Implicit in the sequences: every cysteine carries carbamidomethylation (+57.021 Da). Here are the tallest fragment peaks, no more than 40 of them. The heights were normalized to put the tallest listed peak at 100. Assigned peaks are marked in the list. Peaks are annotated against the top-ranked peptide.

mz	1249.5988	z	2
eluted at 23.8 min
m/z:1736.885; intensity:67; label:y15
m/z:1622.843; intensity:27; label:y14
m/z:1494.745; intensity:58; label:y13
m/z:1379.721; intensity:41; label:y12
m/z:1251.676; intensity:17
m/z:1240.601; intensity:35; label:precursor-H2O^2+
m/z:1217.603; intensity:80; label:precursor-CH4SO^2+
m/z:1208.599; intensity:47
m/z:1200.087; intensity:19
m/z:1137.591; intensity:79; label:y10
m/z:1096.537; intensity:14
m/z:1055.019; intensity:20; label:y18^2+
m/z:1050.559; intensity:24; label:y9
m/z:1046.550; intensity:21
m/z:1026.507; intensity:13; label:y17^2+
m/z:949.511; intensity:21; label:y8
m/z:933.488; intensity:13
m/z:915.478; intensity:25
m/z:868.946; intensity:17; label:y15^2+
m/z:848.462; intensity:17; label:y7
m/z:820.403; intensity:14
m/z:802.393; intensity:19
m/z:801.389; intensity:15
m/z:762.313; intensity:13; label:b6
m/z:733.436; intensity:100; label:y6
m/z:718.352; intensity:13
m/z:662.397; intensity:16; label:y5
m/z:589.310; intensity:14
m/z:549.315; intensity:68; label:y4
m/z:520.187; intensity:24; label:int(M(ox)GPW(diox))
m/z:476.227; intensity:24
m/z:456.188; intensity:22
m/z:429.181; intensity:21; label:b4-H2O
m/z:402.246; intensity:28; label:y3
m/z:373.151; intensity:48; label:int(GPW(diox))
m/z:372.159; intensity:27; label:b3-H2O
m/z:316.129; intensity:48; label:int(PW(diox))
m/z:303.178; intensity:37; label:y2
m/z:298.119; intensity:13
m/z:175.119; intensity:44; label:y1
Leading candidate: ELM(ox)GPW(diox)NKDEISTTDAIFVQR
Reliability: probable
Lower-ranked matches: none
Modified residues: oxidation on M3 and dioxidation on W6 | Chemical formula: C108H168N28O38S | Theoretical neutral mass: 2497.1795 Da | Precursor error: +1.4 ppm | Intensity explained: 77% | Bond coverage: 16 of 20 | Protein: Plasminogen activator inhibitor 1 (SERPINE1, P05121) | Position in protein: 104-124 | Taxon: Homo sapiens

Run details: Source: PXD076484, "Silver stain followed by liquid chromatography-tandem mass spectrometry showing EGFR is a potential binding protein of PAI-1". This one is from Homo sapiens. Experimental condition: strain: Panc-1; material: pancreatic ductal adenocarcinoma cells; treatment: pull-down with bait Flag-PAI-1; extract: anti-Flag immunoprecipitate. Enzyme: trypsin. The measurements used Q Exactive Plus as the mass spectrometer and HCD for fragmentation.